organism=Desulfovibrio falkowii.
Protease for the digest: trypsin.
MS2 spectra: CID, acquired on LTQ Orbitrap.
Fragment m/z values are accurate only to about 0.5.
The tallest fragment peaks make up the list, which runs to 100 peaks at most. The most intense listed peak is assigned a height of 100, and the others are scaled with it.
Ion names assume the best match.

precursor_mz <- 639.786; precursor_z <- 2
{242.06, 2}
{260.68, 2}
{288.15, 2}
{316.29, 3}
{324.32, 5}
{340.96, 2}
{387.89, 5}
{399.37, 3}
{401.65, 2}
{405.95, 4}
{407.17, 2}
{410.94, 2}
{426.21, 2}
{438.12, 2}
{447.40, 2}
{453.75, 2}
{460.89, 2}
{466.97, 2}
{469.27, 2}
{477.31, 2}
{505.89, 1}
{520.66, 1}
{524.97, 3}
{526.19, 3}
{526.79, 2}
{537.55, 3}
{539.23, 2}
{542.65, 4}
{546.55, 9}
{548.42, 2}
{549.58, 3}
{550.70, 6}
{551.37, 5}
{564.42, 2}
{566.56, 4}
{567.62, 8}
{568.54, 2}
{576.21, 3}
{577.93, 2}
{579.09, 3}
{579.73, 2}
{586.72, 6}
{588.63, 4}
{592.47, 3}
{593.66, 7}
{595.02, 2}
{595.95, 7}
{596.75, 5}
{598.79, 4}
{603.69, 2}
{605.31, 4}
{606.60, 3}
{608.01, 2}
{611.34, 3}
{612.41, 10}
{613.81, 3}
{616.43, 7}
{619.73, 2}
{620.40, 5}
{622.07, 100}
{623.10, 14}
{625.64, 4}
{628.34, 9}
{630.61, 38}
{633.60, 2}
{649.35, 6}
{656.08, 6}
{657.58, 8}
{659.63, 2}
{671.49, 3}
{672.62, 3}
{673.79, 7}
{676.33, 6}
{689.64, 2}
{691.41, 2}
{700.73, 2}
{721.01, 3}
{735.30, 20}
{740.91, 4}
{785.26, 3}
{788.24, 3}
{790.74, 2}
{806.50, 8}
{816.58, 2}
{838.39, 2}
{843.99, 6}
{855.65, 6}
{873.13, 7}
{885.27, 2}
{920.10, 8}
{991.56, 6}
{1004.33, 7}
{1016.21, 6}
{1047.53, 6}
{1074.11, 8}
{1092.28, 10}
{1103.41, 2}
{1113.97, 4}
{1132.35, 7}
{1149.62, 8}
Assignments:
630.61: prec-18^2
735.30: y6
1092.28: y10
546.55: y10^2
1004.33: b10
1132.35: b11
873.13: b9
656.08: b7-17
788.24: y7-18
785.26: b8-17
340.96: b4-18
Putative IDs:
1. GETANAEEAMQK [confident]
Molecular formula: C50H83N15O22S; Share of listed intensity explained: 20%; Bond coverage: 5 of 11; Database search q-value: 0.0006; Protein: Small ribosomal subunit protein uS2 (rpsB, A0ABQ0EAT6); Protein's organism: Desulfovibrio falkowii; Neutral mass: 1277.557 Da